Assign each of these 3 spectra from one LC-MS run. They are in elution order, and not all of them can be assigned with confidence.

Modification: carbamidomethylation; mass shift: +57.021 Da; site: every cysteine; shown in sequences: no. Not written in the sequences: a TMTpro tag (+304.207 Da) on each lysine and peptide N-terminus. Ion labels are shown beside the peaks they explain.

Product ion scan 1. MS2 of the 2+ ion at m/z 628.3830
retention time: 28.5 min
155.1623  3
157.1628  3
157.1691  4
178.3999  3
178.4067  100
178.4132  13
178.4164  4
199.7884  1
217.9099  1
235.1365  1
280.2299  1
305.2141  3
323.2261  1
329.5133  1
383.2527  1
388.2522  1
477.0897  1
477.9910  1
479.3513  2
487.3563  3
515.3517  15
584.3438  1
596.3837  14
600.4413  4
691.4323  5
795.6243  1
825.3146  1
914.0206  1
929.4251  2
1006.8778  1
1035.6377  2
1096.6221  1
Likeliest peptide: no peptide assigned
Observed mass: 1254.751 Da

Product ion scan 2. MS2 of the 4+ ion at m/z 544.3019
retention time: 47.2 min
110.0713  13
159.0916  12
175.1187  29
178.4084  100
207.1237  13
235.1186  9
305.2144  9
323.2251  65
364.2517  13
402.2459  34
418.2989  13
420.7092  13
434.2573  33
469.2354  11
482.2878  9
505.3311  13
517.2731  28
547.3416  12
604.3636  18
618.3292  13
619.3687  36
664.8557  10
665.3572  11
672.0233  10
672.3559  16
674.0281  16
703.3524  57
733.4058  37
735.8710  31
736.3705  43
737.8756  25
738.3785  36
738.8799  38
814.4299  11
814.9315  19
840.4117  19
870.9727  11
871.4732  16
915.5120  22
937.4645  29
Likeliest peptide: none found
Observed mass: 2173.178 Da

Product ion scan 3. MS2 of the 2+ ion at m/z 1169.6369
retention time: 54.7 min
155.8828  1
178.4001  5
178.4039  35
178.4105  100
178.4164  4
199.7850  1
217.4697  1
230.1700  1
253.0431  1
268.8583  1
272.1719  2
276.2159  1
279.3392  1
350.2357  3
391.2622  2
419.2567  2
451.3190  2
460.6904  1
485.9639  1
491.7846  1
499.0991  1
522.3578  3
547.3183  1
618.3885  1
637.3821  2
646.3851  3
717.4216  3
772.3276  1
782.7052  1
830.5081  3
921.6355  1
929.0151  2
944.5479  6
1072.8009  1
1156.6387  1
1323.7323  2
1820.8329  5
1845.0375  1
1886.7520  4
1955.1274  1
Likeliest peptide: unknown
Observed mass: 2337.259 Da

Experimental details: Sample: Homo sapiens. The study asks whether O-acetyl-ADP-ribose, a byproduct of sirtuin deacetylation, and related metabolites bind proteins. HCT116 cell lysates were treated with water or each metabolite, heated over a temperature gradient, and the soluble proteome was quantified in one TMTpro multiplex using a proteome integral solubility (PISA) assay. The runs are basic reversed-phase fractions of that single multiplex. Recorded for this sample: strain: HCT116; material: cell lysate; extract: soluble fraction after 48-58 °C heat gradient; multiplexed treatments: water control, O-acetyl-ADP-ribose, ADP-ribose, nicotinamide, NAD, AMP (1 mM each). The proteins underwent trypsin digestion. MS2 spectra: HCD, acquired on Orbitrap Fusion Lumos.